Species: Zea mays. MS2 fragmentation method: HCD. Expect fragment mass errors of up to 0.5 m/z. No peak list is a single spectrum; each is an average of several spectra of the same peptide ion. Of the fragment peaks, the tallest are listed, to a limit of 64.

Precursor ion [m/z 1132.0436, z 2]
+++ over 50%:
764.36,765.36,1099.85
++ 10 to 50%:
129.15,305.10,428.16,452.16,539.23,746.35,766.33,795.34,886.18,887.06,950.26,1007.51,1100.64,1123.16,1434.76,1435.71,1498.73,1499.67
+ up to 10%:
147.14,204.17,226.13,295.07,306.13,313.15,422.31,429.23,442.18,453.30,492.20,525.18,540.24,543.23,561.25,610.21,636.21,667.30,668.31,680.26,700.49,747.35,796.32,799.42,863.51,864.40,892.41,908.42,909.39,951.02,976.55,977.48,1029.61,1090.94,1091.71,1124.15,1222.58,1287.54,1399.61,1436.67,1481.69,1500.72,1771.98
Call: KSEM[Oxidation]PPLN[Deamidated]EEDLVPGASFTGK
Reliability: 0.99
Other contenders: none
Chemical formula: C98H155N23O36S; Order not shown by the fragments: K1-M4, P5-L7, N8-D11
Annotated peaks: 147.14 [y1] | 204.17 [y2] | 305.10 [y3] | 452.16 [y4] | 539.23 [y5] | 610.21 [y6] | 667.30 [y7] | 764.36 [y8] | 863.51 [y9] | 976.55 [y10] | 1771.98 [y17] | 492.20 [b4] | 799.42 [b7] | 1287.54 [b11] | 1499.67 [b13] | 129.15 [y1-H2O] | 746.35 [y8-H2O] | 1481.69 [b13-H2O] | 561.25 [a5] | 1123.16 [parent-H2O^2+] | 540.24 [y5 iso1] | 765.36 [y8 iso1] | 1500.72 [b13 iso1]